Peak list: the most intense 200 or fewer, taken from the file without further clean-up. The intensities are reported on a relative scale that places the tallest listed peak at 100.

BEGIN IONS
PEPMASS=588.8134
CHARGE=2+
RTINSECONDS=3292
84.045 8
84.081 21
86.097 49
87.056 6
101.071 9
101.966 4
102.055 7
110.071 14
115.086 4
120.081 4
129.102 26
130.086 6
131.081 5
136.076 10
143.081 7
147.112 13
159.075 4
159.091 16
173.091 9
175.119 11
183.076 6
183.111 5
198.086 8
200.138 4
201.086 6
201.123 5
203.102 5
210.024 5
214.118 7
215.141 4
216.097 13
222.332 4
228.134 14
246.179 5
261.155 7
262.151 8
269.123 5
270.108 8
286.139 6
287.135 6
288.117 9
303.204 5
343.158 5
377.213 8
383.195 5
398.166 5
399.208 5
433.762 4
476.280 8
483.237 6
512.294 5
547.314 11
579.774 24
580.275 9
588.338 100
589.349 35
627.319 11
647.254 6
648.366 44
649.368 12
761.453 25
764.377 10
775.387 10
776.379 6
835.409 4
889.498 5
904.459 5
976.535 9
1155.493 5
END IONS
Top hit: EASQLTAVTTR
Estimated confidence: 0.99
Theoretical neutral mass: 1175.6146 Da
Error: -2.0 ppm
Share of listed intensity explained: 34%
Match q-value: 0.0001
Identified fragments:
* 175.119 = y1
* 377.213 = y3
* 476.280 = y4
* 547.314 = y5
* 648.366 = y6
* 761.453 = y7
* 889.498 = y8
* 976.535 = y9
* 201.086 = b2
* 288.117 = b3
* 183.076 = b2-H2O
* 270.108 = b3-H2O
* 398.166 = b4-H2O
* 102.055 = a1
* 173.091 = a2
* 269.123 = internal ASQ-H2O
* 287.135 = internal ASQ
* 84.045 = imm. E-H2O
* 86.097 = imm. L/I
* 101.071 = imm. Q
* 649.368 = y6 M+1
Likely interfering peptide: EPWHDIHSR/2 at m/z 588.78, with y2 262.151, y3 399.208, y4 512.294, y5 627.319, y6 764.377

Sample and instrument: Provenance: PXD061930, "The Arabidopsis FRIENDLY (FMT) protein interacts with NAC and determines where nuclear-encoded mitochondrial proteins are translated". Organism of origin: Arabidopsis thaliana. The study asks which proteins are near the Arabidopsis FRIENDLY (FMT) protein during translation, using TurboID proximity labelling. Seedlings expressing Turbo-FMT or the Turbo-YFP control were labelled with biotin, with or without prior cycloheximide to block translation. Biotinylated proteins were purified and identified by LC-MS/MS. Seedlings grown 8 days in liquid medium, labelled 6 h with 100 µM biotin (optionally 1 h cycloheximide pre-treatment); streptavidin purification of biotinylated proteins, on-bead trypsin digestion; EASY-nLC 1000 with Q Exactive Plus. Sample conditions: material: seedlings; time: 8 days growth, 6 h biotin labelling; medium: liquid medium; extract: streptavidin-purified biotinylated proteins, on-bead trypsin digest. The proteins were cleaved with trypsin. Mass spectrometer: Q Exactive Plus.